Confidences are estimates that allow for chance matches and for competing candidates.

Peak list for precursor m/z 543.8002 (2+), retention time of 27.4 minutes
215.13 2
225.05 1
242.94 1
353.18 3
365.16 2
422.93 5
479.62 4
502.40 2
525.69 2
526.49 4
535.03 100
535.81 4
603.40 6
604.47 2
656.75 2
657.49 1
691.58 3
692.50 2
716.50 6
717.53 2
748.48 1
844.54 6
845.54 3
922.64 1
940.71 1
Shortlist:
- ELGALTHFAK | confident, 99%
Mods: none | Calculated mass: 1085.5869 Da | Explained intensity: 84% | From protein: Sporulation initiation phosphotransferase F (spo0F, P06628) | Neutral mass: 1085.586 Da
Peak identities: 502.40 y4, 603.40 y5, 716.50 y6, 844.54 y8, 422.93 y8++, 479.62 y9++, 353.18 b4-H2O, 535.03 p-H2O++, 604.47 y5 iso1, 717.53 y6 iso1, 845.54 y8 iso1

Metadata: The sample analysed here came from Bacillus subtilis subsp. subtilis str. 168. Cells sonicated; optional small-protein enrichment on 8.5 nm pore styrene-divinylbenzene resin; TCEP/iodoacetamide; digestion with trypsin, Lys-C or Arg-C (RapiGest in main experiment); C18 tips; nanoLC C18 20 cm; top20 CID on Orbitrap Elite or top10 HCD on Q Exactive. The proteins were cleaved with trypsin. The spectra were recorded with CID fragmentation. Fragment masses are of low resolution, good to about 0.5 m/z.